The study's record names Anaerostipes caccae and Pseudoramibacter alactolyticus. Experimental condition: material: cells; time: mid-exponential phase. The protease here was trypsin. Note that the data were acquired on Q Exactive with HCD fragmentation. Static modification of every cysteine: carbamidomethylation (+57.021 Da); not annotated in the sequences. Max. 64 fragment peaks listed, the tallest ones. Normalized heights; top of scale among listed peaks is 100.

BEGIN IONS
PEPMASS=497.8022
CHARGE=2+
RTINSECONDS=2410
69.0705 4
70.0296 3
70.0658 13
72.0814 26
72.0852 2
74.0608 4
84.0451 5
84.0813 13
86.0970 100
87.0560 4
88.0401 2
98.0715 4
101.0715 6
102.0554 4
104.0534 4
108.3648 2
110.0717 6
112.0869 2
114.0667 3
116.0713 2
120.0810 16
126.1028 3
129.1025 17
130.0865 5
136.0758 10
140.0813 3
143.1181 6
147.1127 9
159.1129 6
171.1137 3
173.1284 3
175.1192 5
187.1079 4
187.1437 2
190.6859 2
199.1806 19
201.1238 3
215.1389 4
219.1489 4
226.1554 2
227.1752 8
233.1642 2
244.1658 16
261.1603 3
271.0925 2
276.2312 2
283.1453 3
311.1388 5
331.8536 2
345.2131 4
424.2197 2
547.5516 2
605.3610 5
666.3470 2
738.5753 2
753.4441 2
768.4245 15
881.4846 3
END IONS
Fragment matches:
- 147.11: y1
- 244.17: y2
- 345.21: y3
- 605.36: y5
- 768.42: y6
- 227.18: b2
- 129.10: y1-H2O
- 130.09: y1-NH3
- 226.16: y2-H2O
- 199.18: a2
- 187.14: int IT-CO
- 215.14: int IT
- 233.16: int FI-CO
- 261.16: int FI
- 283.15: int YF-CO
- 311.14: int YF
- 424.22: int LYF
- 70.07: Imm-P
- 74.06: Imm-T
- 84.08: Imm-K-NH3
- 86.10: Imm-L/I
- 120.08: Imm-F
- 136.08: Imm-Y
Peptide: ILYFITPK
Assignment confidence: almost certain
Modifications: none
Formula: C51H79N9O11
Calculated mass: 993.5899 Da
Precursor mass error: -0.1 ppm
Bond coverage: 5 of 7
Protein: Cupin domain protein (ANACAC_00886, B0MBU6)